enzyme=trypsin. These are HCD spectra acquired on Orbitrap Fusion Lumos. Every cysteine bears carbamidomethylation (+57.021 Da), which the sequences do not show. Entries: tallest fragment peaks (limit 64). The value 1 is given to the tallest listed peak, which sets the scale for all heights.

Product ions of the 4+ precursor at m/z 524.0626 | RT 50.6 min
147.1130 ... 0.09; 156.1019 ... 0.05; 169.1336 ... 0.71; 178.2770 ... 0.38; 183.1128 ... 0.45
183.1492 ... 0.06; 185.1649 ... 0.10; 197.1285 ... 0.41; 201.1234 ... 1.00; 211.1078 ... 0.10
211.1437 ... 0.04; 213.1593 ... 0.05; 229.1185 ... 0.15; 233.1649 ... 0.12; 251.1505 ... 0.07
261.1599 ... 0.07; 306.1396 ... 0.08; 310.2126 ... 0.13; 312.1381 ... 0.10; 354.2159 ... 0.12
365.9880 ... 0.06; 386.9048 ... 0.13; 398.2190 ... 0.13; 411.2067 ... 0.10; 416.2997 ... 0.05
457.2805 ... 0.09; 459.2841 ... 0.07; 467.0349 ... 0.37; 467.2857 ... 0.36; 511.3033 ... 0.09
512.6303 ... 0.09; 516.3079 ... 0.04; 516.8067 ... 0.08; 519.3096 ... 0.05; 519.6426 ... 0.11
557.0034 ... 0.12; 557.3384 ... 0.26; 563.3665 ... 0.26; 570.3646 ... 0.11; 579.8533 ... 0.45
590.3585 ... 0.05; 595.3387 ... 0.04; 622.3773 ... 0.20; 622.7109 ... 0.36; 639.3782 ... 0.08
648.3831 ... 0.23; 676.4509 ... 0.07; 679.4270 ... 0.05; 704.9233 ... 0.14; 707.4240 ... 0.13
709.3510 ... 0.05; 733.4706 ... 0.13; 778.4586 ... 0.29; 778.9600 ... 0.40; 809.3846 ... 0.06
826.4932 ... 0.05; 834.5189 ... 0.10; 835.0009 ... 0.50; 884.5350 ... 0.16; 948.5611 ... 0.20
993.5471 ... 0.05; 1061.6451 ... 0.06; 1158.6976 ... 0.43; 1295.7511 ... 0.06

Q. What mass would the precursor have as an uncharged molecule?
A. 2092.221 Da, from (m/z − 1.00728) × 4.

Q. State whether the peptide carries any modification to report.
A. None.

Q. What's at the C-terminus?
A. The residue is lysine (K).

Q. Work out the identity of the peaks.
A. 147.1130 (y1 +K) | 416.2997 (y3 +RI) | 563.3665 (y4 +F) | 676.4509 (y5 +L) | 733.4706 (y6 +G) | 834.5189 (y7 +T) | 948.5611 (y8 +N) | 1061.6451 (y9 +L) | 1158.6976 (y10 +P) | 579.8533 (y10++) | 386.9048 (y10+++) | 1295.7511 (y11 +H) | 648.3831 (y11++) | 704.9233 (y12++ +I) | 778.4586 (y13++ +F) | 519.3096 (y13+++) | 835.0009 (y14++ +I) | 557.0034 (y14+++) | 884.5350 (y15++ +V) | 622.3773 (y16+++ +P) | 467.0349 (y16++++) | 229.1185 (b2 +EV) | 639.3782 (y11-H2O++) | 826.4932 (y14-NH3++) | 211.1078 (b2-H2O) | 201.1234 (a2) | 169.1336 (internal VP-CO) | 183.1492 (internal PL-CO) | 185.1649 (internal VI-CO) | 197.1285 (internal VP) | 211.1437 (internal PL) | 213.1593 (internal VI) | 233.1649 (internal IF-CO) | 251.1505 (internal IH) | 261.1599 (internal IF) | 310.2126 (internal PVI) | 398.2190 (internal FIH) | 457.2805 (internal PVIF) | 511.3033 (internal IFIH) | 570.3646 (internal PVIFI) | 707.4240 (internal PVIFIH) | 467.2857 (y16++++ 13C) | 622.7109 (y16+++ 13C) | 778.9600 (y13++ 13C)

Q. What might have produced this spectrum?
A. EVPVIFIHPLNTGLFRIK
Probability correct: 0.99
Alternative assignments: none